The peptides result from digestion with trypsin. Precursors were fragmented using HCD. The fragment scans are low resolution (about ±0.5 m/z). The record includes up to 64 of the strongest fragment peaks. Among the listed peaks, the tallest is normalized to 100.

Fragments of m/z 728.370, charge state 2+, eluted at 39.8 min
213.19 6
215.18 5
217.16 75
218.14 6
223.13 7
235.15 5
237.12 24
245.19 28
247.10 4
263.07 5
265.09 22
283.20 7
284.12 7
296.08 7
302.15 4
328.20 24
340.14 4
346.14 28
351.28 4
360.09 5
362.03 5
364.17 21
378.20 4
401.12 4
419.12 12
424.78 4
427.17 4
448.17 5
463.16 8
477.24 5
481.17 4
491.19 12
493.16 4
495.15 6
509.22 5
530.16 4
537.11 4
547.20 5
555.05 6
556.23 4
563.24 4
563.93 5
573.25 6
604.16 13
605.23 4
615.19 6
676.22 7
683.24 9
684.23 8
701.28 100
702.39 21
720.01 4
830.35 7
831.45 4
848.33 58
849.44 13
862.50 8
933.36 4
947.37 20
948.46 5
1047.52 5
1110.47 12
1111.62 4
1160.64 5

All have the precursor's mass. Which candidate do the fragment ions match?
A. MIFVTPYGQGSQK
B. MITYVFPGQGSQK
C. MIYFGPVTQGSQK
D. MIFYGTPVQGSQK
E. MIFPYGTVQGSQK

Option B: MITYVFPGQGSQK.

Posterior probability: 0.99
What each peak is:
y3: 362.03
y4: 419.12
y5: 547.20
y6: 604.16
y7: 701.28
y8: 848.33
y8²⁺: 424.78
y9: 947.37
y10: 1110.47
b2: 245.19
b3: 346.14
b4: 509.22
y4-H2O: 401.12
y5-NH3: 530.16
y7-H2O: 683.24
y8-H2O: 830.35
b3-H2O: 328.20
b4-H2O: 491.19
a2: 217.16
a4: 481.17
y6 13C: 605.23
y7 13C: 702.39
y8-H2O 13C: 831.45
y8 13C: 849.44
y9 13C: 948.46
y10 13C: 1111.62